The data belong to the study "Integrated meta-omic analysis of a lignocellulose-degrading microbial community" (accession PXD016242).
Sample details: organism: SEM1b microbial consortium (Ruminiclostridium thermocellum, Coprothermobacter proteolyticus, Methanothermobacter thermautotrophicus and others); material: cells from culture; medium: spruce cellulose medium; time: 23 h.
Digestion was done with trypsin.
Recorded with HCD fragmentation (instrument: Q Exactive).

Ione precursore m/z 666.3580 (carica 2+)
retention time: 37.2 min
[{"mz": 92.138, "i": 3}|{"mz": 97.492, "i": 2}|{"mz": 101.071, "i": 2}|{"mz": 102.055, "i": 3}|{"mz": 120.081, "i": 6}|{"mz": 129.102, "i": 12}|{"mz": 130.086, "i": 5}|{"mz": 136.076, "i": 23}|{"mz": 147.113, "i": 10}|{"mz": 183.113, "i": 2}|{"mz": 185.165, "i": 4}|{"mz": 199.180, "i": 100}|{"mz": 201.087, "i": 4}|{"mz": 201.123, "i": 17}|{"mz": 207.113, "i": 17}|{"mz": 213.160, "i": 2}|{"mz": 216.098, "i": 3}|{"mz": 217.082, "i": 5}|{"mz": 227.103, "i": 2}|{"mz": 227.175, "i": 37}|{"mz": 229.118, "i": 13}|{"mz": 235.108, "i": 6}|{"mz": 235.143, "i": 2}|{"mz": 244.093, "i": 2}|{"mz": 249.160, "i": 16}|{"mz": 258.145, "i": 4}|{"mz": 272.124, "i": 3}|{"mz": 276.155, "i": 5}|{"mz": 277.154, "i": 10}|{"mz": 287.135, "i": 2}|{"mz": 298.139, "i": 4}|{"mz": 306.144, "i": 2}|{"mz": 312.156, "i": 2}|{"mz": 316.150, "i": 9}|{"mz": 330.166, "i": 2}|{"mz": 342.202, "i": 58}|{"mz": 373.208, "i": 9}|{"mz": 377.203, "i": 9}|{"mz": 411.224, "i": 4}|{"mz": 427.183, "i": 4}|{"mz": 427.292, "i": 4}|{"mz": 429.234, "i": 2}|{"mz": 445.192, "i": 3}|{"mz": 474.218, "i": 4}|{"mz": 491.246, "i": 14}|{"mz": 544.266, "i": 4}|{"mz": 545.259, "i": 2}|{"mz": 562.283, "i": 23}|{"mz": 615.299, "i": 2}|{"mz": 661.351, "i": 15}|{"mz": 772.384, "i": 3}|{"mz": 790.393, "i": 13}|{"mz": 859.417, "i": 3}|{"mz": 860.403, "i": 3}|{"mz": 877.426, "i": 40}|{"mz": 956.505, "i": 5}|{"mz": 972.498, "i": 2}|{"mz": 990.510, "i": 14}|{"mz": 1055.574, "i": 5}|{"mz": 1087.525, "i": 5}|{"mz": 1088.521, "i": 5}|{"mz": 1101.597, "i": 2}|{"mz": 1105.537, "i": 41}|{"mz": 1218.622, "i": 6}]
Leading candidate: LLN[Deamidated]LSEVANTEK [almost certain, 99%]
Modified residues: deamidation on N3
Precursor error: +2.6 ppm
Bond coverage: 11 of 11
Protein match: Pyrophosphate--fructose 6-phosphate 1-phosphotransferase (pfp, A3DCA6)
Protein's organism: Acetivibrio thermocellus
Neutral mass: 1330.701 Da
Residues whose order the peaks leave open: none
Labelled peaks: 147.113: y1 | 276.155: y2 | 377.203: y3 | 491.246: y4 | 562.283: y5 | 661.351: y6 | 790.393: y7 | 877.426: y8 | 990.510: y9 | 1105.537: y10 | 1218.622: y11 | 227.175: b2 | 342.202: b3 | 129.102: y1-H2O | 130.086: y1-NH3 | 258.145: y2-H2O | 474.218: y4-NH3 | 545.259: y5-NH3 | 772.384: y7-H2O | 859.417: y8-H2O | 860.403: y8-NH3 | 972.498: y9-H2O | 1087.525: y10-H2O | 199.180: a2 | 183.113: internal LS-H2O | 201.123: internal LS | 216.098: internal NT | 217.082: internal SE | 229.118: internal LN[Deamidated] | 287.135: internal ANT | 298.139: internal N[Deamidated]LS-H2O | 312.156: internal LSE-H2O | 316.150: internal N[Deamidated]LS | 330.166: internal LSE | 429.234: internal LN[Deamidated]LS | 445.192: internal N[Deamidated]LSE | 102.055: Imm-E | 1088.521: y10-H2O isotope